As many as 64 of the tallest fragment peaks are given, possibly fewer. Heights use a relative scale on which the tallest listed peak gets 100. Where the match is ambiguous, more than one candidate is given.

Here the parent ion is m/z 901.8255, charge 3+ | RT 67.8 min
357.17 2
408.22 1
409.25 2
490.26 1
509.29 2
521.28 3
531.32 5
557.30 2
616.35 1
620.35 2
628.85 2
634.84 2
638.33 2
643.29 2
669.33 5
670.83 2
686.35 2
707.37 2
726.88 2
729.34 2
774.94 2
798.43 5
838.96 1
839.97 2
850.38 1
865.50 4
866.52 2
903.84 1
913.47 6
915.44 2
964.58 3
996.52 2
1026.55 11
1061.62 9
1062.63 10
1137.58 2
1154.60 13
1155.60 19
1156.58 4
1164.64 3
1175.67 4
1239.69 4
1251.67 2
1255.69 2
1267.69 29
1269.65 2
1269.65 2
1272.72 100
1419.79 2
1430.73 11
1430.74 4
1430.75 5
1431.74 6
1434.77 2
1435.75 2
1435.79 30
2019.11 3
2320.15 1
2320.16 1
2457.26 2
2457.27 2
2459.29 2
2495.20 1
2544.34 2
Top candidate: LASPSTQLDIQIYPNPVTEILYVK at M+1 (0.75); LASPSTQLDIQ[Deamidated]IYPNPVTEILYVK (0.15)
Deamidation and a 13C precursor both add about 1 Da.
Neutral mass: 2702.455 Da (M+1 peak)
Annotated peaks for the leading candidate:
1272.72 → y11
1435.79 → y12
1267.69 → b12
1155.60 → b11 isotope
1154.60 → b11
1026.55 → b10
1061.62 → y9
913.47 → b9
798.43 → b8
1430.75 → b13
531.32 → y9^2
1239.69 → a12
1175.67 → y10
865.50 → y7
964.58 → y8
557.30 → b6
409.25 → y3
357.17 → int. QLD
2457.27 → b22
774.94 → y13^2
1255.69 → y11-17
1137.58 → b11-17
408.22 → int. PNPV
838.96 → y14^2

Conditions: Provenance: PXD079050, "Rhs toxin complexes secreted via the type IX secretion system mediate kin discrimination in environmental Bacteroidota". Material from Chryseobacterium nematophagum was analysed. Sample conditions: material: culture supernatant (secreted proteins); genotype: wild type; time: overnight culture; extract: TCA precipitation. Proteolysis: trypsin. The experiment used timsTOF HT as its mass spectrometer.